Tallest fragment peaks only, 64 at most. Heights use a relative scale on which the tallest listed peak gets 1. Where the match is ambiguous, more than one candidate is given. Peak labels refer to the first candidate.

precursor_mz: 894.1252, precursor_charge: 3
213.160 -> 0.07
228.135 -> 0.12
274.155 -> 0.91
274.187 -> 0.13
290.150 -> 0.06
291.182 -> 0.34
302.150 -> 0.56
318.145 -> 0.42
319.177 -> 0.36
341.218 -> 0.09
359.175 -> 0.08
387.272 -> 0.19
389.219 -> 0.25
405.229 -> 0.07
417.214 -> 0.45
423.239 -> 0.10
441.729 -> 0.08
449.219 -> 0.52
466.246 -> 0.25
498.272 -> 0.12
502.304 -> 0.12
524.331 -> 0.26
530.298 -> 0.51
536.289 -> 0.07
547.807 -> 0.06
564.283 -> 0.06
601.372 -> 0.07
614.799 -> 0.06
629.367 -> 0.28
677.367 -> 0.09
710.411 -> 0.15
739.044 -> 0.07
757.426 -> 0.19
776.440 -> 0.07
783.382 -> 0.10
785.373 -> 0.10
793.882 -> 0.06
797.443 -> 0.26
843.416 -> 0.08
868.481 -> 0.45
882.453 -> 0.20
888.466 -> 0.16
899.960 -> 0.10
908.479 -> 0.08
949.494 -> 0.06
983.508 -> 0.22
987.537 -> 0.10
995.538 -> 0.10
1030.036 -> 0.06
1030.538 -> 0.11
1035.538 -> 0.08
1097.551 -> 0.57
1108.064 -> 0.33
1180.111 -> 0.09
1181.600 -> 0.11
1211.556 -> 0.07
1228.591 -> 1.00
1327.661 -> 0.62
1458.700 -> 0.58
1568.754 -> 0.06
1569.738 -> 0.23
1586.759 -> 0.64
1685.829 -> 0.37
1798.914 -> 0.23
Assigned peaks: 213.160 [VL internal], 228.135 [VQ internal], 274.187 [y_2], 291.182 [a_2], 302.150 [b_2-NH3], 318.145 [PGY internal], 319.177 [b_2], 341.218 [LVQ internal], 359.175 [VQM internal], 387.272 [y_3], 417.214 [PGYV internal], 441.729 [b_7^2], 449.219 [b_3-NH3], 466.246 [b_3], 498.272 [b_8^2], 524.331 [y_4], 530.298 [PGYVL internal], 547.807 [b_9^2], 614.799 [y_10^2], 629.367 [PGYVLV internal], 710.411 [y_5], 739.044 [y_19^3], 783.382 [b_6], 785.373 [y_13-NH3^2], 793.882 [y_13^2], 797.443 [y_6], 843.416 [y_14^2], 868.481 [y_7], 882.453 [b_7], 899.960 [y_15^2], 949.494 [y_16^2], 983.508 [y_8], 995.538 [b_8], 1097.551 [y_9], 1108.064 [y_19^2], 1181.600 [y_20^2], 1211.556 [y_10-NH3], 1228.591 [y_10], 1327.661 [y_11], 1458.700 [y_12], 1568.754 [y_13-H2O], 1569.738 [y_13-NH3], 1586.759 [y_13], 1685.829 [y_14], 1798.914 [y_15]
Top hit: K[Carbamyl]FFPGYVLVQMVMNDASWHLVR (confidence 75%) / [Carbamyl]-KFFPGYVLVQMVMNDASWHLVR (confidence 10%)
Localization is not certain.

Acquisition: Digestion of the proteins employed trypsin. Instrument used: Q Exactive HF. Fragmentation used: HCD.